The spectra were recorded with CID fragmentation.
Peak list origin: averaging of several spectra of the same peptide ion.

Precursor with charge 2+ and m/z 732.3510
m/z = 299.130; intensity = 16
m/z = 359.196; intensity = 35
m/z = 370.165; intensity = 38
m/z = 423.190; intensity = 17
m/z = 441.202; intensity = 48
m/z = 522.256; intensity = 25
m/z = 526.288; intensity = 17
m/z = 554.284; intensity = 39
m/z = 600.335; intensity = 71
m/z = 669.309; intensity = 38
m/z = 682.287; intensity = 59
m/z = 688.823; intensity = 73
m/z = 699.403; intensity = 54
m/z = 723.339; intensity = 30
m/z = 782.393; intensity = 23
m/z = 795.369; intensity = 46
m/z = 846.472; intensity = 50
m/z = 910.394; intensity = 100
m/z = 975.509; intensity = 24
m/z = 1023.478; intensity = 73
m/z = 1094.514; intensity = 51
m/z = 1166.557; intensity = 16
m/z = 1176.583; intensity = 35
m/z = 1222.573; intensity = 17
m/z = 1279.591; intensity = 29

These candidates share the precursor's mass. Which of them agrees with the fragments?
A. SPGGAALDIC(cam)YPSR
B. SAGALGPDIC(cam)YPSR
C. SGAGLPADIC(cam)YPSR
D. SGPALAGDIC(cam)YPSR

Answer: A, SPGGAALDIC(cam)YPSR. Match counts for b and y ions: 16 for A, 9 for B, 9 for C and 10 for D.

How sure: firm
Ions assigned: b4 = 299.130, y3 = 359.196, b5 = 370.165, b6-H2O = 423.190, b6 = 441.202, y4 = 522.256, a7 = 526.288, b7 = 554.284, b8 = 669.309, y5 = 682.287, y13++ = 688.823, prec-H2O++ = 723.339, b9 = 782.393, y6 = 795.369, y7 = 910.394, y8 = 1023.478, y9 = 1094.514, y11 = 1222.573, y12 = 1279.591